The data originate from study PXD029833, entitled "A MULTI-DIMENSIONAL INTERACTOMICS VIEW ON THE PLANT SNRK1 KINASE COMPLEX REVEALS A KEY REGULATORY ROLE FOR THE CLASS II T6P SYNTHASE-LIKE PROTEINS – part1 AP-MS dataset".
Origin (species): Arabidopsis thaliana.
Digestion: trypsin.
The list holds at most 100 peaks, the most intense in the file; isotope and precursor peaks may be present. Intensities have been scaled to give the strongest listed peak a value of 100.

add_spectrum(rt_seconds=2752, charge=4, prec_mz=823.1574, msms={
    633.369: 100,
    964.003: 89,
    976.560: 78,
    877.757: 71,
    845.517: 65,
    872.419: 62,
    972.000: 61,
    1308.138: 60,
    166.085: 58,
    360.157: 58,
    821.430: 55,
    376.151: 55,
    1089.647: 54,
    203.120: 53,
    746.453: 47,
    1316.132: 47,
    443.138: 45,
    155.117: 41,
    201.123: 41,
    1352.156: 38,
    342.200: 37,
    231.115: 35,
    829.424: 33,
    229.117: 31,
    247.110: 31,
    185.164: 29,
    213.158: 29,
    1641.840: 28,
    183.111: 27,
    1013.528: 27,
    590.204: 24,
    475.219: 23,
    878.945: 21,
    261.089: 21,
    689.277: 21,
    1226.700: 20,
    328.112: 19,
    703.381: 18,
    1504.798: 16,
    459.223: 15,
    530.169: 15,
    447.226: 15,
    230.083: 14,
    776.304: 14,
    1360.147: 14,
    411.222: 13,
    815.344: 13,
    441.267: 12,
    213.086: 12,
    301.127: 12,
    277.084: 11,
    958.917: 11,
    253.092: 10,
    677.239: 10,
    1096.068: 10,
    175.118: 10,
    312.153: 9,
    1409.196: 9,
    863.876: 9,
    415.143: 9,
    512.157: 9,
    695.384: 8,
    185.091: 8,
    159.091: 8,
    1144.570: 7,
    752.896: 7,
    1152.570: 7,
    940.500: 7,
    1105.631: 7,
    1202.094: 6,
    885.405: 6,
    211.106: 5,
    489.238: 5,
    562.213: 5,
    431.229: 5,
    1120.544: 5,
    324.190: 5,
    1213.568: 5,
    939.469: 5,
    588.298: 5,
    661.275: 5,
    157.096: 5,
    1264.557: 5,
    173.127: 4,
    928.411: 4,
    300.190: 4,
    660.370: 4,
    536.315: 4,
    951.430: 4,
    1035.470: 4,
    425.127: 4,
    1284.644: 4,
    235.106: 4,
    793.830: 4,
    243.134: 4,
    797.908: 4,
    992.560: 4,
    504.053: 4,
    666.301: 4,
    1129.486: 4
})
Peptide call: VM(ox)EVISPDDDFVWVHDYHLMVLPTFLR - very strong, 99%
Modified residues: oxidation on M2 | Elemental formula: C153H225N35O42S2 | Monoisotopic mass: 3288.5988 Da | Intensity explained: 65% | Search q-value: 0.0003 | From protein: Alpha,alpha-trehalose-phosphate synthase [UDP-forming] 5 (TPS5, O23617) | Position in protein: 191-217 | Species: Arabidopsis thaliana | Neutral mass: 3288.600 Da | Order taken from the database: V1-M2, P7-D8, D10-F11, W13-V14, T24-L26
Fragment assignments: 175.118 [y1+] | 536.315 [y4+] | 633.369 [y5+] | 746.453 [y6+] | 845.517 [y7+] | 976.560 [y8+] | 1089.647 [y9+] | 1226.700 [y10+] | 695.384 [y11++] | 1504.798 [y12+] | 752.896 [y12++] | 1641.840 [y13+] | 821.430 [y13++] | 964.003 [y15++] | 1013.528 [y16++] | 1144.570 [y18++] | 1202.094 [y19++] | 1308.138 [y21++] | 872.419 [y21+++] | 247.110 [b2+] | 376.151 [b3+] | 475.219 [b4+] | 588.298 [b5+] | 183.111 [b2-CH4SO+] | 312.153 [b3-CH4SO+] | 411.222 [b4-CH4SO+] | 447.226 [a4+] | 157.096 [SP-CO internal] | 173.127 [IS-CO internal] | 185.091 [SP internal] | 185.164 [VI-CO internal] | 201.123 [IS internal] | 203.120 [MV-CO internal] | 211.106 [EV-H2O internal] | 213.086 [PD internal] | 213.158 [VI internal] | 229.117 [EV internal] | 231.115 [MV internal] | 253.092 [HD internal] | 277.084 [M(ox)E internal] | 300.190 [VIS internal] | 301.127 [YH internal] | 324.190 [EVI-H2O internal] | 328.112 [PDD internal] | 342.200 [EVI internal] | 415.143 [SPDD internal] | 443.138 [PDDD internal] | 489.238 [M(ox)EVI internal] | 590.204 [PDDDF internal] | 689.277 [PDDDFV internal] | 159.091 [Imm-W]